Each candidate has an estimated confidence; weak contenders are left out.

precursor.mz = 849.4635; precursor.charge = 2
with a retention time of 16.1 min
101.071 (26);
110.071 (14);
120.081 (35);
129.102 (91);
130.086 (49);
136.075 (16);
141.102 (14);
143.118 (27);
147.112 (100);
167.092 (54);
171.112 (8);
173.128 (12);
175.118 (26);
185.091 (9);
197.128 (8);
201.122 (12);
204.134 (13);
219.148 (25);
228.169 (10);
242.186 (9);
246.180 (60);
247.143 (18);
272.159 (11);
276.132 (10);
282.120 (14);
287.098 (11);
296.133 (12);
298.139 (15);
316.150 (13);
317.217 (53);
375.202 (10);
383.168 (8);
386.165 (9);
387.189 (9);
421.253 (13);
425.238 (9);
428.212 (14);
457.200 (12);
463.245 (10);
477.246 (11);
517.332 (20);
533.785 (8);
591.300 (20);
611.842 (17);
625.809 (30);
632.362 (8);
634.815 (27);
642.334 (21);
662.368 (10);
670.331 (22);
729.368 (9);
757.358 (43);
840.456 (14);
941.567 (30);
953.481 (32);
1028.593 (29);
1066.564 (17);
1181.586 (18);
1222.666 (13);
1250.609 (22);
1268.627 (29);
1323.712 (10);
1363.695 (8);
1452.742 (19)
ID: VFQTH(cam)SPVIDSIAVK (prob. 90%)
Elemental formula: C77H124N20O23
Precursor mass error: -1.4 ppm
Matched intensity: 85%
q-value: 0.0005
Matched peaks: 147.11 y1, 246.18 y2, 317.22 y3, 517.33 y5, 632.36 y6, 941.57 y9, 1028.59 y10, 1222.67 y11, 611.84 y11++, 1323.71 y12, 662.37 y12++, 247.14 b2, 375.20 b3, 670.33 b5, 757.36 b6, 953.48 b8, 477.25 b8++, 1066.56 b9, 533.79 b9++, 1181.59 b10, 591.30 b10++, 1268.63 b11, 634.82 b11++, 1452.74 b13, 129.10 y1-H2O, 130.09 y1-NH3, 228.17 y2-H2O, 1250.61 b11-H2O, 625.81 b11-H2O++, 1363.70 b12-H2O, 219.15 a2, 642.33 a5, 729.37 a6, 840.46 p-H2O++, 143.12 internal AV-CO, 171.11 internal AV, 173.13 internal SI-CO, 185.09 internal SP, 197.13 internal PV, 201.12 internal SI, 272.16 internal SIA, 276.13 internal FQ, 282.12 internal H(cam)S, 296.13 internal TH(cam), 298.14 internal IDS-H2O, 316.15 internal IDS, 383.17 internal TH(cam)S, 387.19 internal DSIA, 425.24 internal PVID, 101.07 imm(Q), 110.07 imm(H), 120.08 imm(F)

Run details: Digestion was done with trypsin. MS/MS on Q Exactive HF, fragmentation by HCD.